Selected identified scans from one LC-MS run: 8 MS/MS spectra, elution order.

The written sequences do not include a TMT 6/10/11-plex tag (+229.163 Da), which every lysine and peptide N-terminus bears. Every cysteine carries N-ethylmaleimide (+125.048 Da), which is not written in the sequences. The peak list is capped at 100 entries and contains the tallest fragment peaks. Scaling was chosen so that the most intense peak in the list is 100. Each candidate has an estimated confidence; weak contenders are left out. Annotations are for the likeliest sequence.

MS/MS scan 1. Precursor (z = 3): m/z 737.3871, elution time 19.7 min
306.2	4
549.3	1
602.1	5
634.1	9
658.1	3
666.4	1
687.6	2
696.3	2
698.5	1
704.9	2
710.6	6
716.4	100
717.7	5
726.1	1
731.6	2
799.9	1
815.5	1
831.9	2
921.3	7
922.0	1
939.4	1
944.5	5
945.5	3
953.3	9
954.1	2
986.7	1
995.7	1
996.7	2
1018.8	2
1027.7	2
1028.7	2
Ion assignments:
306.2: y2
634.1: y10²⁺
944.5: b4
658.1: b7²⁺
953.3: b12²⁺
945.5: b4 M+1
Possible sequences: {"KVEEVRDAM(+15.99)ENEMR": "90%"}
PTMs: oxidation on M9; Molecular formula: C85[13C]8H158N24[15N]2O31S2; Matched intensity: 18%; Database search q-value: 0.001

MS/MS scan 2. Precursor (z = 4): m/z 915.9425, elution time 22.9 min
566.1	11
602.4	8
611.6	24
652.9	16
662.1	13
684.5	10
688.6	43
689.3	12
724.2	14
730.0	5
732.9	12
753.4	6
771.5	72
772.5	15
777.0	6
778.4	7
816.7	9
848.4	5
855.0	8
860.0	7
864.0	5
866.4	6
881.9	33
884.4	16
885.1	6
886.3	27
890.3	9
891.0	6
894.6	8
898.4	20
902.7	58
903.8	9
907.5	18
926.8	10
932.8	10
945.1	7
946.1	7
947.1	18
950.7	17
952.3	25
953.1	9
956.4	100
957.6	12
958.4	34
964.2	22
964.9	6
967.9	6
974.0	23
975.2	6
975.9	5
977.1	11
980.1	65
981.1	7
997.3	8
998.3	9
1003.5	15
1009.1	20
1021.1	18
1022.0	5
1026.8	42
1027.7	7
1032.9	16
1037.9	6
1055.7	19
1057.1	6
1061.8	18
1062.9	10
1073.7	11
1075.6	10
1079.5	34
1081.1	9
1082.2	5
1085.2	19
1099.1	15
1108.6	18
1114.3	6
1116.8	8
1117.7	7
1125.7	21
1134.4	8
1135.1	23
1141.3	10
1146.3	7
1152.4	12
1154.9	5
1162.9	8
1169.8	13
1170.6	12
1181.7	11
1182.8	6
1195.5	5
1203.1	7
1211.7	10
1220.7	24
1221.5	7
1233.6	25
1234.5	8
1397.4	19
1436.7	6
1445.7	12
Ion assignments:
566.1: y6
724.2: y8
866.4: y10
1195.5: y13
855.0: y18²⁺
890.3: y19²⁺
998.3: y21²⁺
1055.7: y22²⁺
1099.1: y23²⁺
1134.4: y24²⁺
1220.7: y26²⁺
1397.4: y30²⁺
1445.7: y31²⁺
684.5: b5
771.5: b6
977.1: b19²⁺
1141.3: b22²⁺
1233.6: b24²⁺
778.4: y9-NH3
848.4: y10-H2O
753.4: b6-H2O
1169.8: b23²⁺ or y25²⁺
772.5: b6 M+1
Possible sequences: {"IQAAASPPANATAASDTNAGDRGQTNNAASASASNST": "99%"}
PTMs: only the fixed ones; Molecular formula: C142[13C]4H239N48[15N]O61; Matched intensity: 22%; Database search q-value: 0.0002

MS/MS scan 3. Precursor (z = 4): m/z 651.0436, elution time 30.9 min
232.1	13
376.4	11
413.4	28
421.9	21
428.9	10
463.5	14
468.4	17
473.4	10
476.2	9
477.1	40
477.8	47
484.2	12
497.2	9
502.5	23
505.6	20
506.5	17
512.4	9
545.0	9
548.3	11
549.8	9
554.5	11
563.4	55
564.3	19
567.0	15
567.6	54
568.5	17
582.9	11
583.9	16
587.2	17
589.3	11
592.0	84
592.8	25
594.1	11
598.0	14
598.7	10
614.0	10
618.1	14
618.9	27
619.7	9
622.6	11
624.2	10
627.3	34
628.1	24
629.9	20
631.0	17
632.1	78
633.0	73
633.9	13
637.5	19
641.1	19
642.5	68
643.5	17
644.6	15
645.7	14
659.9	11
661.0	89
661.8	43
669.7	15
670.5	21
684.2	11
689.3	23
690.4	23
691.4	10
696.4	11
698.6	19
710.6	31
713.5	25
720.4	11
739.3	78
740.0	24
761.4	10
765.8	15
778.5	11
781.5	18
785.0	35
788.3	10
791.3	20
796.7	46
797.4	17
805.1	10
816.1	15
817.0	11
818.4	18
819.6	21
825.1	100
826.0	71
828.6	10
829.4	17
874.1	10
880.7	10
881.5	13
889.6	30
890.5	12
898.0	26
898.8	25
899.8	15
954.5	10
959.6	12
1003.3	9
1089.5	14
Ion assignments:
232.1: y2
484.2: y4
1003.3: y8
632.1: y10²⁺
661.0: y11²⁺
710.6: y12²⁺
739.3: y13²⁺
796.7: y14²⁺
825.1: y15²⁺
468.4: b2
696.4: b3
413.4: b4²⁺
477.1: b5²⁺
563.4: b7²⁺
592.0: b8²⁺
669.7: b10²⁺
828.6: b13²⁺
Possible sequences: {"HTCEQGDGVGPYGWEFHDGR": "99%"}
PTMs: only the fixed ones; Molecular formula: C111[13C]4H158N31[15N]O36S; Matched intensity: 31%; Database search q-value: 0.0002

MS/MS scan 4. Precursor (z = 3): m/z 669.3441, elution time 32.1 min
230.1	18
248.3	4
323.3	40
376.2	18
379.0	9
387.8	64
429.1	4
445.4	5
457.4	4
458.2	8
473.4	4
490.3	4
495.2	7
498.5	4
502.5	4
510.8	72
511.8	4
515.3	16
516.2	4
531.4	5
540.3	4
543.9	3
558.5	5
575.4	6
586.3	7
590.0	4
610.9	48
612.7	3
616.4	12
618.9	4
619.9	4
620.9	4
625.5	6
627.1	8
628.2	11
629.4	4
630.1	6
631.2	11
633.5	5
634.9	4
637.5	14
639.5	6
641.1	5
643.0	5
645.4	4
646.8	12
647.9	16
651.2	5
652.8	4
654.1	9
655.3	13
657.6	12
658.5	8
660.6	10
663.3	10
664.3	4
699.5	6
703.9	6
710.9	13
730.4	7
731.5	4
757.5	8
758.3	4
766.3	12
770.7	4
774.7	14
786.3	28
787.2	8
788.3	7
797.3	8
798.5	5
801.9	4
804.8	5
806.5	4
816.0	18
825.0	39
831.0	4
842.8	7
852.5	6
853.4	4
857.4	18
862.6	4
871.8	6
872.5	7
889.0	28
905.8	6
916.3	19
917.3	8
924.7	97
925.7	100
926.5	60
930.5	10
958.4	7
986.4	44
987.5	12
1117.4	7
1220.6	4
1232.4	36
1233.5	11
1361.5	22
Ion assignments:
376.2: y1
645.4: y3
323.3: y3²⁺
387.8: y4²⁺
510.8: y6²⁺
575.4: y7²⁺
1220.6: y8
610.9: y8²⁺
710.9: y10²⁺
774.7: y11²⁺
458.2: b1
586.3: b2
786.3: b4
857.4: b5
986.4: b6
1117.4: b7
1232.4: b8
1361.5: b9
816.0: b11²⁺
515.3: y2-NH3
757.5: y4-NH3
872.5: y5-NH3
663.3: p-H2O³⁺
516.2: y2-NH3 M+1
787.2: b4 M+1
987.5: b6 M+1
1233.5: b8 M+1
Possible sequences: {"CQAEAEMDEIRK": "99%"}
PTMs: only the fixed ones; Molecular formula: C78[13C]8H142N20[15N]2O28S2; Matched intensity: 41%; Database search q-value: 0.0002

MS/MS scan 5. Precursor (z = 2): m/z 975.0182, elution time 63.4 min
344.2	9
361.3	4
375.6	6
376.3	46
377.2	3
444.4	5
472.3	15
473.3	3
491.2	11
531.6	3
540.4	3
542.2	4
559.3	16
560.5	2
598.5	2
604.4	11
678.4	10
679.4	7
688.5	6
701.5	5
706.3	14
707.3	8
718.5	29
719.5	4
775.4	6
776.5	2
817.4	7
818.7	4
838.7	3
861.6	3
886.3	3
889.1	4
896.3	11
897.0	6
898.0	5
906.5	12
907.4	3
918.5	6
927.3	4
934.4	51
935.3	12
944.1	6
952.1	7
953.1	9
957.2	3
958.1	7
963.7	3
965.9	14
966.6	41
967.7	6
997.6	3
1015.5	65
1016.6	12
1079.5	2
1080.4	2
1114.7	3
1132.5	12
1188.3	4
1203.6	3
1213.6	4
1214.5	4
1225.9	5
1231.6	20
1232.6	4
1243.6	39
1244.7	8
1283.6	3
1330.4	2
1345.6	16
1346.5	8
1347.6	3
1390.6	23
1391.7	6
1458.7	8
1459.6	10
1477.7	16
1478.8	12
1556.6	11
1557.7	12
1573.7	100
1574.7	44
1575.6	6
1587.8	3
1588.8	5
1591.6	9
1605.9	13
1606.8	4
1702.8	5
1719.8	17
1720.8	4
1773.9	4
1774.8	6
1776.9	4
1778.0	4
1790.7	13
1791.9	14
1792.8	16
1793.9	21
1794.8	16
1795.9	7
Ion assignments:
376.3: y1
491.2: y2
604.4: y3
718.5: y4
817.4: y5
918.5: y6
1015.5: y7
1243.6: y8
1390.6: y9
1477.7: y10
1605.9: y11
344.2: b1
472.3: b2
559.3: b3
706.3: b4
934.4: b5
1132.5: b7
1231.6: b8
1345.6: b9
1458.7: b10
1573.7: b11
997.6: y7-H2O
1587.8: y11-H2O
1588.8: y11-NH3
542.2: b3-NH3
1213.6: b8-H2O
1556.6: b11-NH3
444.4: a2
678.4: a4
906.5: a5
1203.6: a8
965.9: p-H2O²⁺
377.2: y1 M+1
707.3: b4 M+1
719.5: y4 M+1
935.3: b5 M+1
1016.6: y7 M+1
1232.6: b8 M+1
1244.7: y8 M+1
1346.5: b9 M+1
1391.7: y9 M+1
1478.8: y10 M+1
1557.7: b11-NH3 M+1
1574.7: b11 M+1
1606.8: y11 M+1
Possible sequences: {"NQSFCPTVNLDK": "99%"}
PTMs: only the fixed ones; Molecular formula: C80[13C]8H139N19[15N]2O26S; Matched intensity: 67%; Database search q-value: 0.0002

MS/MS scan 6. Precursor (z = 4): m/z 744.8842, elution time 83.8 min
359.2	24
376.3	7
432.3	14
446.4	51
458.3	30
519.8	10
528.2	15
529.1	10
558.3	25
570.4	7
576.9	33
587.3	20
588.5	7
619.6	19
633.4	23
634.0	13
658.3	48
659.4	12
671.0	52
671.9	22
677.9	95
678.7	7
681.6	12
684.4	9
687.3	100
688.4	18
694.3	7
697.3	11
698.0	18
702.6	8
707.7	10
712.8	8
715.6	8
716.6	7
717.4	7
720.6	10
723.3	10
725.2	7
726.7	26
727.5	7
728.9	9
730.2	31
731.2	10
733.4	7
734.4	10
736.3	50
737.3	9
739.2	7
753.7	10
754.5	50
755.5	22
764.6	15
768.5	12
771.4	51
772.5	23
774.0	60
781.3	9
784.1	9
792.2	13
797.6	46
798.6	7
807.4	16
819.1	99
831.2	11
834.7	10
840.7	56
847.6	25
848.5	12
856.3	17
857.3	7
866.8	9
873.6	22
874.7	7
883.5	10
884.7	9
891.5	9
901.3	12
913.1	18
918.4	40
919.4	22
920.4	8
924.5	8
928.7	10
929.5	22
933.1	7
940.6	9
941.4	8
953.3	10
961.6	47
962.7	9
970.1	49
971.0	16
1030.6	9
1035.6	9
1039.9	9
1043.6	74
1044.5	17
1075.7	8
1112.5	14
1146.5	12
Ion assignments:
359.2: y3
458.3: y4
587.3: y5
658.3: y6
771.4: y7
918.4: y8
1112.5: y10
671.0: y11²⁺
856.3: y14²⁺
913.1: y15²⁺
970.1: y16²⁺
1043.6: y17²⁺
558.3: b3
754.5: b5
891.5: b6
446.4: b6²⁺
519.8: b7²⁺
576.9: b8²⁺
633.4: b9²⁺
819.1: b12²⁺
933.1: b13²⁺
961.6: b14²⁺
687.3: b15³⁺
774.0: b17³⁺
797.6: b18³⁺
840.7: b19³⁺
588.5: y5 M+1
659.4: y6 M+1
755.5: b5 M+1
772.5: y7 M+1
919.4: y8 M+1
Possible sequences: {"QSLPVHFNIQQDCGHFLAEVPSR": "99%"}
PTMs: only the fixed ones; Molecular formula: C130[13C]4H203N36[15N]O38S; Matched intensity: 56%; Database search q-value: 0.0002

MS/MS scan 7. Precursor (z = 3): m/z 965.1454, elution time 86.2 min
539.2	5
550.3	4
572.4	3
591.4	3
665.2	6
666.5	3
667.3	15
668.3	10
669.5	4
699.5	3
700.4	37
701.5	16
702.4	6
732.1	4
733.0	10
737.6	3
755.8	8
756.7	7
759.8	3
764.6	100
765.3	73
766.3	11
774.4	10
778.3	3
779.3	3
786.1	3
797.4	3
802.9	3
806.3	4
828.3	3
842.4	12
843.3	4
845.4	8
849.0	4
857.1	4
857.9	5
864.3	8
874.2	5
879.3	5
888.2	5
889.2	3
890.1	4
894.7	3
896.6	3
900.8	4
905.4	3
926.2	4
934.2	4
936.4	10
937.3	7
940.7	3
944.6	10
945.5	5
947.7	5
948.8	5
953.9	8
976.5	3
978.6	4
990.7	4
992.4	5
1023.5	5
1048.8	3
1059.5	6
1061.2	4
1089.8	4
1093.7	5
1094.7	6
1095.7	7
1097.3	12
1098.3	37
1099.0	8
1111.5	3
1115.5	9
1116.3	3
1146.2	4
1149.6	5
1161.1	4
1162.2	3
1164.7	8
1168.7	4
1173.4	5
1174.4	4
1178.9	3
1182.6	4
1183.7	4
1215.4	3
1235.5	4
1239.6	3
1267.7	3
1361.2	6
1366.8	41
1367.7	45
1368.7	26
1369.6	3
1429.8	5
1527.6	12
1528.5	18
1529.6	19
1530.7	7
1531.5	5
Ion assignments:
550.3: y3
665.2: y4
778.3: y5
936.4: y7
1023.5: y8
667.3: y10²⁺
1527.6: y12
764.6: y12²⁺
1097.3: y19²⁺
572.4: b3
700.4: b4
797.4: b5
1094.7: b8
1366.8: b11
1115.5: b19²⁺
755.8: y12-NH3²⁺ or y12-H2O²⁺
701.5: b4 M+1
937.3: y7 M+1
Possible sequences: {"LQTQPPSLSGQPPM(+15.99)YSGTLDCFR": "99%"}
PTMs: oxidation on M14; Molecular formula: C124[13C]4H198N31[15N]O40S2; Matched intensity: 34%; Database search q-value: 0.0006

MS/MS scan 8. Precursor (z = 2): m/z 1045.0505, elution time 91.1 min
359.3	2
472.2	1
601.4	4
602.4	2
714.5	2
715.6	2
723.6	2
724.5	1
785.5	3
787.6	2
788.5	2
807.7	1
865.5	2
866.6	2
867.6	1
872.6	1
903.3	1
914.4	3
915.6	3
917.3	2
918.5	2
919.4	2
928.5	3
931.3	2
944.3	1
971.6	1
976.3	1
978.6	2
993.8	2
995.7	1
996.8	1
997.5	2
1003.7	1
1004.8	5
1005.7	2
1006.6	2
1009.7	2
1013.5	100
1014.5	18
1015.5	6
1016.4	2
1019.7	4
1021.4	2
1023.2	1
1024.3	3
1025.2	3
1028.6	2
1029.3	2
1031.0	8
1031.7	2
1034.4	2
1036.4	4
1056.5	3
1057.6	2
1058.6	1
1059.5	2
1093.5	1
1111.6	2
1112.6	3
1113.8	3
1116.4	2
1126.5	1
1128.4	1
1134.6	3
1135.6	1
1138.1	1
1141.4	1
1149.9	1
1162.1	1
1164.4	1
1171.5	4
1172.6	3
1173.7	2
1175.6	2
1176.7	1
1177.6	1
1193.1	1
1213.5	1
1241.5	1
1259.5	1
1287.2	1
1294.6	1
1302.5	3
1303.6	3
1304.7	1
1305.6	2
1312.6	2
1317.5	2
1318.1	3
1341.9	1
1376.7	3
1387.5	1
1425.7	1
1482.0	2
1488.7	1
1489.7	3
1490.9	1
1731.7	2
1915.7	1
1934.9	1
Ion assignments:
787.6: y7
785.5: b5
914.4: b6
1171.5: b8
1302.5: b9
1024.3: b7-H2O
1172.6: b8 M+1
1303.6: b9 M+1
Possible sequences: {"EIEIAEQEMPALM(+15.99)ALR": "90%"}
PTMs: oxidation on M13; Molecular formula: C87[13C]4H154N21[15N]O29S2; Matched intensity: 8%; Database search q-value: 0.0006

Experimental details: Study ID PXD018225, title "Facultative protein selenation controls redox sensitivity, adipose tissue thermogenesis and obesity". Species of origin: Mus musculus. Proteolysis was carried out with trypsin. Acquired on LTQ Orbitrap Velos with CID. Fragments were measured at unit resolution, so match them within 0.5 m/z.